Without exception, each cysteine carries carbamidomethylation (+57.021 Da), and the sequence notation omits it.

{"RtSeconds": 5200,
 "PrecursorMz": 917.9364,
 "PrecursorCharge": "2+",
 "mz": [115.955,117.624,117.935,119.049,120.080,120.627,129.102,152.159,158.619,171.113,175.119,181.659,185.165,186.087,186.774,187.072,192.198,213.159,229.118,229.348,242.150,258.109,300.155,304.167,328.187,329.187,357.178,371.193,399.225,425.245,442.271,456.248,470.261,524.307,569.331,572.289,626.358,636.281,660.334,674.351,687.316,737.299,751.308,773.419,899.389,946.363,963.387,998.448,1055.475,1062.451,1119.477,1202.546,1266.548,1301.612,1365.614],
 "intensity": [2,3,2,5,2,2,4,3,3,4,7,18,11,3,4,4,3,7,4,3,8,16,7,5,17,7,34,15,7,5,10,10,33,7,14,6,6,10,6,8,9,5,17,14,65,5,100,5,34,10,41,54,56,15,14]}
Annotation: 175.119 = y(1) +R | 636.281 = y(5) | 751.308 = y(6) +D | 963.387 = y(8) +PD | 1062.451 = y(9) +V | 1119.477 = y(10) +G | 1266.548 = y(11) +F | 1365.614 = y(12) +V | 213.159 = b(2) +VL | 328.187 = b(3) +D | 399.225 = b(4) +A | 470.261 = b(5) +A | 569.331 = b(6) +V | 773.419 = b(8) +FG | 899.389 = y(8)-CH4SO | 946.363 = y(8)-NH3 | 1055.475 = y(10)-CH4SO | 1202.546 = y(11)-CH4SO | 1301.612 = y(12)-CH4SO | 185.165 = a(2) | 442.271 = a(5) | 171.113 = int AV | 186.087 = int GQ | 187.072 = int DA | 229.118 = int LD | 242.150 = int AAV | 258.109 = int DAA | 300.155 = int LDA | 304.167 = int VFG | 357.178 = int DAAV | 371.193 = int LDAA | 120.080 = F immonium
Peptide call: VLDAAVFGVPDDEM[Oxidation]GQR
Match confidence: 99%
PTMs: oxidation on M14
Molecular formula: C78H123N21O28S
Monoisotopic mass: 1833.8567 Da
Error: +0.8 ppm
Bonds covered: 11 of 16
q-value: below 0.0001
Taxon: Mycobacterium tuberculosis
Precursor neutral mass: 1833.858 Da

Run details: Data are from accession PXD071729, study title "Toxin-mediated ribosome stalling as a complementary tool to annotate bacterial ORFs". Taxon: Mycobacterium tuberculosis H37Rv. Proteins were digested with trypsin. Data acquired on Orbitrap Eclipse.